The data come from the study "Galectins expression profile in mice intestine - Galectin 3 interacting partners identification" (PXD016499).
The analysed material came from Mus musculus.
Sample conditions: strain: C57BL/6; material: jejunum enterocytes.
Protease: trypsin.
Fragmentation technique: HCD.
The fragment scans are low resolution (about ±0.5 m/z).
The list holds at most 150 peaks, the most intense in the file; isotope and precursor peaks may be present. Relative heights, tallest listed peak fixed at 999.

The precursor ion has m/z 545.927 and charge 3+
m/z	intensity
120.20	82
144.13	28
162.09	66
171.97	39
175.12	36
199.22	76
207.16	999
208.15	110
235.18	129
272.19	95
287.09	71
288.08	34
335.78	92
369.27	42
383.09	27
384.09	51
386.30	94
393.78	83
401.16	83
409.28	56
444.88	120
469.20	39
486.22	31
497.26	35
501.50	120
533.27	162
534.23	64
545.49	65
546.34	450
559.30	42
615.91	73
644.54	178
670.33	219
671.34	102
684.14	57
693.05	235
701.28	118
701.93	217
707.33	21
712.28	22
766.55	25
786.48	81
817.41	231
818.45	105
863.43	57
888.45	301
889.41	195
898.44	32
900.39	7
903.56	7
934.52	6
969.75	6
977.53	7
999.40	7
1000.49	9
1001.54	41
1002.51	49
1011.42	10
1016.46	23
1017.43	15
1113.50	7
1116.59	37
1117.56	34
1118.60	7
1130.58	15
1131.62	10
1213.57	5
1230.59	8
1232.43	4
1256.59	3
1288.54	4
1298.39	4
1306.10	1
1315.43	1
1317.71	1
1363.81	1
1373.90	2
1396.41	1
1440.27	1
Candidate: SFNGNDIAFHFNPR, probability 0.99
Matched intensity: 63%; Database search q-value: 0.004; Protein's organism: Mus musculus; Precursor neutral mass: 1634.759 Da; Cleavage: one end was not made by the enzyme; Order taken from the database: S1-F2
Identified fragments: 207.16 (a2); 888.45 (y7); 817.41 (y6); 670.33 (y5); 889.41 (y7 isotope); 644.54 (y11++); 533.27 (y4); 235.18 (b2); 444.88 (y7++); 501.50 (y8++); 701.28 (y12++); 818.45 (y6 isotope); 671.34 (y5 isotope); 272.19 (y2); 386.30 (y3); 335.78 (y5++); 401.16 (b8-H2O++); 120.20 (imm. F); 615.91 (y10++); 534.23 (y4 isotope); 409.28 (y6++); 369.27 (y3-NH3); 1001.54 (y8); 1116.59 (y9); 175.12 (y1); 1230.59 (y10)